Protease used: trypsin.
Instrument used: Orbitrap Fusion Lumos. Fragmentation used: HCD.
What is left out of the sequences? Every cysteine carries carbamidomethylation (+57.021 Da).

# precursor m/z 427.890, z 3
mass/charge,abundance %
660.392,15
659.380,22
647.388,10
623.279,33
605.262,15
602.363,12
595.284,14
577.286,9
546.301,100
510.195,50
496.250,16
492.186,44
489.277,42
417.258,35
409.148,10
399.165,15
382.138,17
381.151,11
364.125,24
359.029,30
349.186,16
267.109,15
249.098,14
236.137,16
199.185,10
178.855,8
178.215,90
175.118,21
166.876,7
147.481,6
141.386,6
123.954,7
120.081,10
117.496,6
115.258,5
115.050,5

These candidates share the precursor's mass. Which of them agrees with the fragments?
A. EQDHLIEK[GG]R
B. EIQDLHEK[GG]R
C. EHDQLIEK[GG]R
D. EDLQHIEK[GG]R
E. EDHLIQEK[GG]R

C. Matched b and y ions by option: 6 for A, 3 for B, 8 for C, 5 for D and 4 for E.

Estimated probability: 99%
Ion assignments: 175.118 (y1), 249.098 (b2-18), 267.109 (b2), 364.125 (b3-18), 381.151 (int HDQ), 382.138 (b3), 417.258 (y2), 492.186 (b4-18), 510.195 (b4), 546.301 (y3), 595.284 (a5), 605.262 (b5-18), 623.279 (b5), 659.380 (y4)